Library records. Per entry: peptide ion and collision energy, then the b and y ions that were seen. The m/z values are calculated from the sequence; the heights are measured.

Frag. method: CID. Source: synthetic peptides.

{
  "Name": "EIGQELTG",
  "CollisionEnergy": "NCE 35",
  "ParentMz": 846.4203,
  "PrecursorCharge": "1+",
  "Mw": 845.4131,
  "mz": [670.3406, 771.3883, 557.2566, 428.2140, 604.2937, 419.2137, 547.2722, 717.3777],
  "abundance": [100, 95, 33, 32, 24, 4, 4, 4],
  "assignment": ["b6", "b7", "b5", "b4", "y6", "y4", "y5", "y7"]
}

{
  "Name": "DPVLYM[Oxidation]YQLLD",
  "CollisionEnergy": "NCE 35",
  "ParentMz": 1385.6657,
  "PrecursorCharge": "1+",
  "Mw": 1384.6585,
  "mz": [1252.6282, 1139.5442, 1026.4601, 898.4015, 735.3382, 961.4335, 798.3702, 1074.5176, 1270.6388, 588.3028],
  "abundance": [100, 53, 14, 8, 4, 3, 2, 2, 2, 1],
  "assignment": ["b10", "b9", "b8", "b7", "b6", "y7", "y6", "y8", "y10", "b5"]
}

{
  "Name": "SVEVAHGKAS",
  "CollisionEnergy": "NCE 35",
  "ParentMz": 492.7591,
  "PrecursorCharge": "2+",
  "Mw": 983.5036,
  "mz": [440.2378, 399.7089, 798.4105, 570.2994, 669.3679, 808.4312, 362.2034, 316.1503, 187.1077, 623.3148, 449.2431, 499.2623, 415.2187, 404.7192, 305.1819, 177.0870, 335.1876, 680.3362, 250.1348, 285.6534, 486.2558, 879.4683],
  "abundance": [100, 85, 84, 76, 52, 43, 42, 41, 39, 38, 27, 25, 20, 15, 11, 10, 7, 7, 3, 3, 3, 3],
  "assignment": ["b9²⁺", "y8²⁺", "y8", "y6", "y7", "b8", "y4", "b3", "b2", "b6", "y9²⁺", "y5", "b4", "b8²⁺", "y3", "y2", "y7²⁺", "b7", "y5²⁺", "y6²⁺", "b5", "b9"]
}

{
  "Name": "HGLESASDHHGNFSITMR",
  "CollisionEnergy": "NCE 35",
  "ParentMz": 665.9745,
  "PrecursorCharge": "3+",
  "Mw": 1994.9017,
  "mz": [600.2905, 929.9286, 925.4560, 797.3424, 531.7611, 901.4180, 934.4013, 844.8759, 780.3546, 536.2338, 868.4346, 1062.5149, 607.3232, 621.7659, 754.3916, 564.7445, 657.8040, 437.2143, 701.3201, 845.8820, 195.0876, 308.1717, 407.2071, 595.2834, 463.2317, 520.2912, 695.3002, 736.8386, 911.4023, 467.7043, 524.2463, 795.3582, 1199.5739, 682.3155, 262.6268],
  "abundance": [100, 86, 68, 65, 44, 43, 31, 29, 27, 19, 13, 12, 11, 9, 9, 8, 7, 6, 6, 6, 5, 5, 5, 5, 4, 4, 4, 4, 4, 3, 3, 3, 3, 2, 1],
  "assignment": ["y10²⁺", "y17²⁺", "y8", "b8", "y9²⁺", "y16²⁺", "b9", "y15²⁺", "y14²⁺", "b10²⁺", "y7", "y9", "y5", "b12²⁺", "y6", "b11²⁺", "y11²⁺", "b4", "y12²⁺", "b16²⁺", "b2", "b3", "y3", "b6", "y8²⁺", "y4", "b13²⁺", "y13²⁺", "b17²⁺", "b9²⁺", "b5", "b15²⁺", "y10", "b7", "b5²⁺"]
}

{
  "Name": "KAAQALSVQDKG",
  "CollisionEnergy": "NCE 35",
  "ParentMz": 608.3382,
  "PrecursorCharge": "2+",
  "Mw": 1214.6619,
  "mz": [570.8222, 1016.5371, 633.3203, 1012.5422, 583.3562, 746.4043, 897.5153, 817.4414, 769.4567, 447.2198, 470.2722, 204.1343, 546.2882, 945.5000, 1087.5742, 319.1612, 670.3882, 200.1394, 271.1765, 399.2350, 544.2908, 506.7747, 508.7722, 373.7058, 385.2320, 449.2613, 292.1818, 335.6978, 409.2243, 473.2536],
  "abundance": [100, 86, 77, 77, 70, 52, 52, 50, 39, 30, 23, 20, 20, 20, 20, 18, 18, 14, 11, 11, 11, 9, 7, 5, 5, 5, 2, 2, 2, 2],
  "assignment": ["b11²⁺", "y10", "y6", "b10", "b6", "y7", "b9", "y8", "b8", "y4", "b5", "y2", "y5", "y9", "y11", "y3", "b7", "b2", "b3", "b4", "y11²⁺", "b10²⁺", "y10²⁺", "y7²⁺", "b8²⁺", "b9²⁺", "b6²⁺", "b7²⁺", "y8²⁺", "y9²⁺"]
}

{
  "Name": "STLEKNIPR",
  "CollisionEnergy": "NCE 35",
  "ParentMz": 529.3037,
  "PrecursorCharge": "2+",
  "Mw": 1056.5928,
  "mz": [499.2987, 627.3937, 435.2638, 756.4363, 485.7876, 272.1717, 385.2558, 786.4356, 869.5203, 431.2137, 175.1190, 673.3515, 883.4883, 314.2005, 442.2478, 378.7218, 189.0870, 393.7214, 559.3086, 302.1711, 337.1794],
  "abundance": [100, 78, 64, 63, 48, 46, 24, 24, 23, 19, 18, 16, 16, 15, 11, 10, 7, 7, 7, 6, 3],
  "assignment": ["y4", "y5", "y7²⁺", "y6", "y8²⁺", "y2", "y3", "b7", "y7", "b4", "y1", "b6", "b8", "y5²⁺", "b8²⁺", "y6²⁺", "b2", "b7²⁺", "b5", "b3", "b6²⁺"]
}

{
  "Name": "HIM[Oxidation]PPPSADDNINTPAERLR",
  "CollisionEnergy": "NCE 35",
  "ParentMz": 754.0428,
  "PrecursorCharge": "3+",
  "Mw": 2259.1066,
  "mz": [931.9714, 1005.4891, 883.4450, 592.2912, 649.8442, 251.1503, 834.9186, 689.3439, 1077.4669, 222.6557, 398.1856, 707.3577, 709.8221, 962.4400, 1183.6542, 652.8006, 741.4366, 742.8762, 1043.5048, 1062.0311, 1298.6812, 288.2030, 371.2219, 444.3041, 539.2371],
  "abundance": [100, 75, 19, 17, 14, 7, 7, 4, 4, 3, 3, 3, 3, 3, 3, 2, 2, 2, 2, 2, 2, 1, 1, 1, 1],
  "assignment": ["y17²⁺", "y18²⁺", "y16²⁺", "b5", "y11²⁺", "b2", "y15²⁺", "b6", "b10", "y3²⁺", "b3", "y12²⁺", "b13²⁺", "b9", "y10", "b12²⁺", "y6", "y13²⁺", "b19²⁺", "y19²⁺", "y11", "y2", "y6²⁺", "y3", "b10²⁺"]
}

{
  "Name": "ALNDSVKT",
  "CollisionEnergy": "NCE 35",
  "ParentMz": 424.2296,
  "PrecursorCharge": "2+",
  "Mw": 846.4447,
  "mz": [663.3308, 414.1983, 185.1284, 600.2988, 728.3937, 364.7005, 248.1605, 549.2878, 332.1690, 299.1714, 434.2609, 388.7111, 501.2303],
  "abundance": [100, 49, 33, 31, 31, 15, 12, 11, 10, 6, 6, 4, 4],
  "assignment": ["y6", "b4", "b2", "b6", "b7", "b7²⁺", "y2", "y5", "y6²⁺", "b3", "y4", "y7²⁺", "b5"]
}

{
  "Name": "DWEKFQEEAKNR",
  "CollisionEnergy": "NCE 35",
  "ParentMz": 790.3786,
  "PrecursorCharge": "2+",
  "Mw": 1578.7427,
  "mz": [1021.5061, 732.8651, 746.3792, 575.3042, 874.4377, 488.2939, 617.3365, 1149.6011, 639.8255, 706.3195, 417.2568, 302.1135, 431.1561, 1092.4633, 559.2511, 963.4207, 289.1619, 582.2538, 834.3781, 1163.5004, 511.2567, 546.7353, 646.3013, 703.3228, 1278.6437, 1291.5953],
  "abundance": [100, 92, 89, 47, 47, 39, 34, 21, 18, 18, 16, 13, 13, 13, 11, 11, 8, 8, 8, 8, 5, 5, 5, 5, 5, 5],
  "assignment": ["y8", "y11²⁺", "y6", "y9²⁺", "y7", "y4", "y5", "y9", "y10²⁺", "b5", "y3", "b2", "b3", "b8", "b4", "b7", "y2", "b9²⁺", "b6", "b9", "y8²⁺", "b8²⁺", "b10²⁺", "b11²⁺", "y10", "b10"]
}